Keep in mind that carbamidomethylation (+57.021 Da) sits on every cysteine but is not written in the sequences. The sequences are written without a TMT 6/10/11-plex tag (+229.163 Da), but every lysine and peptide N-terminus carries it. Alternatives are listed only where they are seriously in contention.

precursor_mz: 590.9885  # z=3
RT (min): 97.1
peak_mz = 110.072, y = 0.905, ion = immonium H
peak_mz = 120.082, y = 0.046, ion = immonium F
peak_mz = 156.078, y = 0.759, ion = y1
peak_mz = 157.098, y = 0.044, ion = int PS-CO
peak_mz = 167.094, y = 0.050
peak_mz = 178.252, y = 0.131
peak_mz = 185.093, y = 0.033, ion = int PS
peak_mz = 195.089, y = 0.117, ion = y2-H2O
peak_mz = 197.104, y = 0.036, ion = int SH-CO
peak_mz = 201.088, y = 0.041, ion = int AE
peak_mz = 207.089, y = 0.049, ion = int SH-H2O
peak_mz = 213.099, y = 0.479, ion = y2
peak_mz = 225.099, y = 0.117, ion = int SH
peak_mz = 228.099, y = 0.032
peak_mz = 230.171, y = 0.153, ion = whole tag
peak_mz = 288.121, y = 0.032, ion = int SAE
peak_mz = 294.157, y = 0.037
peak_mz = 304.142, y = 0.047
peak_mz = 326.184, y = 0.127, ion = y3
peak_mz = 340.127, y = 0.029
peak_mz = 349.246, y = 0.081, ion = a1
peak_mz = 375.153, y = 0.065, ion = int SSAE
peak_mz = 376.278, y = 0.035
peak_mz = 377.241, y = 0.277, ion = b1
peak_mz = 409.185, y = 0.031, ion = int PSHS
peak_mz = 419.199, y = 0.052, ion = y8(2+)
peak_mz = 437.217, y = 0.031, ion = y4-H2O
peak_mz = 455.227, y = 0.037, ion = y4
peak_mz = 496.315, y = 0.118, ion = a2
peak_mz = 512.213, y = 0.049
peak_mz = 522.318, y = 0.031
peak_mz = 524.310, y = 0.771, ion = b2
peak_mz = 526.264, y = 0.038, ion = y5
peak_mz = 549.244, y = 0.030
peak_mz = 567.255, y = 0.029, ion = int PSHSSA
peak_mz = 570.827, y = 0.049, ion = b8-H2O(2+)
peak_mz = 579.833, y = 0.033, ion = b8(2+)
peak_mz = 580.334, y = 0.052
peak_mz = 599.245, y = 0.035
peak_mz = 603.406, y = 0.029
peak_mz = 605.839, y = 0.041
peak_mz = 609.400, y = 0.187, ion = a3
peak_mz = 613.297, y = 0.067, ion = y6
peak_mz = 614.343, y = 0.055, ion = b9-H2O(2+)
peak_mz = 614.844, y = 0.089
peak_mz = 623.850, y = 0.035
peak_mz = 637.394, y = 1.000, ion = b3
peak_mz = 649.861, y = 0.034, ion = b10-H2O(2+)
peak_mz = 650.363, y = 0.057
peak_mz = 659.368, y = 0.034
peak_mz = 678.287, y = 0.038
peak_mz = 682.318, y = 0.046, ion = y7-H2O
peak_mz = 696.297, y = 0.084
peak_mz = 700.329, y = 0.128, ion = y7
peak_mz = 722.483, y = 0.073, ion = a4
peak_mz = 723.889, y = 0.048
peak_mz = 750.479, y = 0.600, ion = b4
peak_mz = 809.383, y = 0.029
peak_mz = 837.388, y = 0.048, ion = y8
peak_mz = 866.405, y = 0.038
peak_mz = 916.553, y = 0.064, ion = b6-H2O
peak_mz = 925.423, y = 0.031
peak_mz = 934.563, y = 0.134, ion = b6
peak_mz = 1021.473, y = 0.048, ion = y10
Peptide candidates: {"FFLIPSHSSAEIGH": "99%"}
Mods: only the fixed ones
Error: +7.5 ppm
Species: Desulfitobacterium hafniense
Neutral mass: 1769.944 Da
Cleavage: one end was not made by the enzyme

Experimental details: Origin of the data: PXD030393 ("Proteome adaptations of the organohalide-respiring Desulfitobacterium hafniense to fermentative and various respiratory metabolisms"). The origin of the sample is Desulfitobacterium hafniense DCB-2. Experimental condition: strain: DCB-2; material: cells; extract: OFF-Gel peptide fraction; fraction: 08. Protein digestion was performed with trypsin. MS/MS on Orbitrap Fusion Lumos, fragmentation by HCD.